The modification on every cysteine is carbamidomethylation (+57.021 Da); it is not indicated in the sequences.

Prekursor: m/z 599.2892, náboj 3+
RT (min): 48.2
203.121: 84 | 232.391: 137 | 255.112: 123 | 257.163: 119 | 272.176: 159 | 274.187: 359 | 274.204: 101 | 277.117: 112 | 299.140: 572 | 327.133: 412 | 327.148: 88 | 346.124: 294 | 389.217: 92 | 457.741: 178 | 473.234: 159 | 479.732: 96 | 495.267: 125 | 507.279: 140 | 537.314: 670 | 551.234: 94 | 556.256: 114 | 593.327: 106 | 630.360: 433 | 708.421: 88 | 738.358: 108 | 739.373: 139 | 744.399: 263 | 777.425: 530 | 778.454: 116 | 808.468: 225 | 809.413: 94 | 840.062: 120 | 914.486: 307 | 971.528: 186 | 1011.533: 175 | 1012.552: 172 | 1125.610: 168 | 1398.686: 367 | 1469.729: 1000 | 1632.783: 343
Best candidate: YYAGGCLPHFIQDVR [high]
PTMs: only the fixed ones
Monoisotopic mass: 1794.8512 Da
Precursor error: -3.0 ppm
Share of listed intensity explained: 56%
Cleavages seen: 9 of 14
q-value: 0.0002
Order not shown by the fragments: G4-L7, I11-Q12, V14-R15
Peak identities: y(2) at 274.187; y(3) at 389.217; y(5) at 630.360; y(6) at 777.425; y(7) at 914.486; y(7)²⁺ at 457.741; y(8) at 1011.533; y(12) at 1398.686; y(13) at 1469.729; y(14) at 1632.783; b(2) at 327.133; y(2)-NH3 at 257.163; a(2) at 299.140; LPHF internal at 495.267; PHFIQD internal at 738.358

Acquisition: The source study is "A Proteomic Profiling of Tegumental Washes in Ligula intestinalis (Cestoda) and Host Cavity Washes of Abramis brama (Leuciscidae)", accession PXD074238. Sample conditions: extract: PBS wash with protease inhibitors. Digestion: trypsin. Instrument | timsTOF Pro.